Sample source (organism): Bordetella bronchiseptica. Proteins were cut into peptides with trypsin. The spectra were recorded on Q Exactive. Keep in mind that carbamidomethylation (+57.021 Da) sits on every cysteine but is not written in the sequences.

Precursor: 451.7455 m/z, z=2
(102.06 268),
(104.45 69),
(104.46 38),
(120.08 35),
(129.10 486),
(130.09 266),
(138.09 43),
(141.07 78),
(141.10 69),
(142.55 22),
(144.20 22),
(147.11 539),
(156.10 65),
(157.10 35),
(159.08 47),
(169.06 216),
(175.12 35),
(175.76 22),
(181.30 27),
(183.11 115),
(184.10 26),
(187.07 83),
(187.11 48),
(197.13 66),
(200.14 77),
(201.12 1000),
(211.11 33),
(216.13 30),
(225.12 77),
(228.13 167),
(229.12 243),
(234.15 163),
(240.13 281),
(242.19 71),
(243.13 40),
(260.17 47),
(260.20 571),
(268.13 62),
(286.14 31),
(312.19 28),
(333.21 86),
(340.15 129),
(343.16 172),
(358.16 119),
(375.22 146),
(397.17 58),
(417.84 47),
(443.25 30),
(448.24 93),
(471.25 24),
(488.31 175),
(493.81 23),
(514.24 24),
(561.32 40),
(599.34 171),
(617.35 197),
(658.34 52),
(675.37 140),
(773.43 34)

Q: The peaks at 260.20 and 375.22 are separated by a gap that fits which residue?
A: Difference 115.02, in line with aspartate (D) (residue mass 115.03).

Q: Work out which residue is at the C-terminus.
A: The residue is lysine (K).

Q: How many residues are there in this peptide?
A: Residue count: 8.

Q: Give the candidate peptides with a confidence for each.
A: EGVELDIK [0.99]

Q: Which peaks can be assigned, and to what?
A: a(1) 102.06 | y(1)-H2O 129.10 | y(1)-NH3 130.09 | y(1) 147.11 | a(2) 159.08 | b(2)-H2O 169.06 | b(2) 187.07 | y(2)-H2O 242.19 | y(2) 260.20 | b(3)-H2O 268.13 | b(3) 286.14 | internal ELD-H2O 340.15 | internal ELD 358.16 | y(3) 375.22 | b(4)-H2O 397.17 | internal ELDI 471.25 | y(4) 488.31 | y(5)-H2O 599.34 | y(5) 617.35 | y(7) 773.43
Further peaks fit a co-eluting peptide: DLNLDVSK, 2+, precursor 452.24. Ions: b(2) 229.12 | y(2) 234.15 | y(3) 333.21 | b(3) 343.16 | y(4) 448.24 | y(5) 561.32 | y(6) 675.37